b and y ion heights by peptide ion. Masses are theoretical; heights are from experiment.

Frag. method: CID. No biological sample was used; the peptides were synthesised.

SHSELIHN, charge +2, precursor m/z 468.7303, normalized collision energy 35
225.098   719 b_2 | 312.130   110 b_3 | 383.204   120 y_3 |
402.704   969 b_7²⁺ | 425.214   240 y_7²⁺ | 441.173   200 b_4 |
496.288   140 y_4 | 554.257   90 b_5 | 625.330   160 y_5 |
712.362   999 y_6 | 804.400   30 b_7

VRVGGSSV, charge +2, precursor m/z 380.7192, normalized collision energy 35
118.086   170 y_1 | 205.118   240 y_2 | 206.637   20 b_4²⁺ |
256.177   380 b_2 | 292.150   40 y_3 | 322.180   270 b_7²⁺ |
331.185   30 y_7²⁺ | 349.172   190 y_4 | 355.245   70 b_3 |
406.193   40 y_5 | 412.267   70 b_4 | 469.288   160 b_5 |
505.262   460 y_6 | 556.320   390 b_6 | 643.352   999 b_7 |
661.363   50 y_7

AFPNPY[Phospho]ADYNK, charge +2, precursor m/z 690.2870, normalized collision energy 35
430.208   10 b_4 | 581.234   999 y_9²⁺ | 950.366   80 y_7 |
1064.408   10 y_8 | 1161.461   30 y_9

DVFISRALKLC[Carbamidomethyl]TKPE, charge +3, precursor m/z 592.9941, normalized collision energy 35
187.108   110 y_3²⁺ | 215.103   50 b_2 | 245.113   160 y_2 |
317.647   50 y_5²⁺ | 362.171   60 b_3 | 373.208   30 y_3 |
374.189   50 y_6²⁺ | 395.216   10 b_7²⁺ | 438.236   50 y_7²⁺ |
451.758   20 b_8²⁺ | 474.256   60 y_4 | 475.255   30 b_4 |
494.778   30 y_8²⁺ | 515.806   40 b_9²⁺ | 530.297   30 y_9²⁺ |
562.287   40 b_5 | 572.348   140 b_10²⁺ | 608.348   30 y_10²⁺ |
634.286   140 y_5 | 652.363   250 b_11²⁺ | 702.887   30 b_12²⁺ |
708.406   390 y_12²⁺ | 718.388   40 b_6 | 747.371   150 y_6 |
766.935   480 b_13²⁺ | 781.940   999 y_13²⁺ | 789.425   60 b_7 |
815.461   180 b_14²⁺ | 831.474   20 y_14²⁺ | 875.466   50 y_7 |
902.509   100 b_8 | 1030.604   60 b_9 | 1059.587   10 y_9 |
1143.688   10 b_10

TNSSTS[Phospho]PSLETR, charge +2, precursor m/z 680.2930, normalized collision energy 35
216.098   150 b_2 | 276.167   350 y_2 | 303.130   140 b_3 |
390.162   70 b_4 | 405.209   390 y_3 | 485.716   30 y_8²⁺ |
491.210   60 b_5 | 518.293   110 y_4 | 572.748   240 y_10²⁺ |
605.325   90 y_5 | 629.769   80 y_11²⁺ | 658.208   90 b_6 |
702.378   999 y_6 | 755.261   10 b_7 | 842.293   20 b_8 |
869.376   350 y_7 | 955.377   50 b_9 | 970.424   260 y_8 |
1057.456   230 y_9 | 1084.419   100 b_10 | 1144.488   450 y_10 |
1185.467   20 b_11

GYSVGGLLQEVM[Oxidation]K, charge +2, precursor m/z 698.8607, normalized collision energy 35
221.092   50 b_2 | 294.148   170 y_2 | 308.124   100 b_3 |
393.217   160 y_3 | 407.193   60 b_4 | 464.214   80 b_5 |
467.257   10 y_8²⁺ | 495.768   60 y_9²⁺ | 521.235   30 b_6 |
522.259   609 y_4 | 545.302   150 y_10²⁺ | 588.818   300 y_11²⁺ |
634.320   270 b_7 | 650.318   869 y_5 | 670.350   90 y_12²⁺ |
747.404   260 b_8 | 763.402   739 y_6 | 875.462   260 b_9 |
876.486   280 y_7 | 933.507   430 y_8 | 990.529   999 y_9 |
1004.505   110 b_10 | 1089.597   130 y_10 | 1103.573   130 b_11 |
1176.629   60 y_11 | 1250.609   250 b_12

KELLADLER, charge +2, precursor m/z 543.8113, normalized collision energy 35
175.119   120 y_1 | 242.660   20 b_4²⁺ | 258.145   150 b_2 |
304.162   30 y_2 | 335.692   10 b_6²⁺ | 358.701   20 y_6²⁺ |
371.229   160 b_3 | 417.246   410 y_3 | 456.755   30 b_8²⁺ |
484.313   200 b_4 | 532.273   250 y_4 | 555.350   60 b_5 |
603.310   749 y_5 | 670.377   310 b_6 | 716.394   579 y_6 |
783.461   20 b_7 | 829.478   999 y_7 | 912.504   230 b_8 |
958.520   999 y_8

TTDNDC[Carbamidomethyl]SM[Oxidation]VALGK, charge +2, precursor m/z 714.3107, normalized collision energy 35
203.103   20 b_2 | 204.134   200 y_2 | 317.218   629 y_3 |
318.130   150 b_3 | 388.255   829 y_4 | 432.173   100 b_4 |
487.324   380 y_5 | 498.728   30 y_9²⁺ | 547.199   390 b_5 |
555.750   50 y_10²⁺ | 613.263   649 y_11²⁺ | 634.359   190 y_6 |
663.787   110 y_12²⁺ | 721.391   400 y_7 | 794.262   40 b_7 |
881.422   819 y_8 | 941.298   80 b_8 | 996.449   559 y_9 |
1040.366   260 b_9 | 1110.492   410 y_10 | 1111.403   519 b_10 |
1224.487   759 b_11 | 1225.519   999 y_11 | 1281.509   70 b_12

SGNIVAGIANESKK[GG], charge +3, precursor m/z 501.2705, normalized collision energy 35
259.104   100 b_3 | 261.156   50 y_1 | 303.166   10 y_4²⁺ |
360.188   60 y_5²⁺ | 372.188   170 b_4 | 389.251   20 y_2 |
395.706   120 y_6²⁺ | 452.248   50 y_7²⁺ | 471.256   180 b_5 |
476.283   200 y_3 | 480.759   330 y_8²⁺ | 516.278   310 y_9²⁺ |
542.293   90 b_6 | 565.812   999 y_10²⁺ | 599.315   50 b_7 |
605.325   70 y_4 | 621.328   10 b_13²⁺ | 622.354   340 y_11²⁺ |
679.375   140 y_12²⁺ | 707.886   20 y_13²⁺ | 712.399   70 b_8 |
719.368   110 y_5 | 783.436   30 b_9 | 790.405   60 y_6

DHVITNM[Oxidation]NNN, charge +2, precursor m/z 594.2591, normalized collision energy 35
253.093   82 b_2 | 340.672   122 b_6²⁺ | 352.162   204 b_3 |
361.147   163 y_3 | 465.246   999 b_4 | 471.211   102 b_8²⁺ |
508.182   714 y_4 | 528.232   530 b_9²⁺ | 536.746   122 y_9²⁺ |
566.293   347 b_5 | 622.225   306 y_5 | 680.336   163 b_6 |
723.273   795 y_6 | 827.372   326 b_7 | 836.357   82 y_7 |
935.425   61 y_8 | 941.415   184 b_8 | 1055.458   224 b_9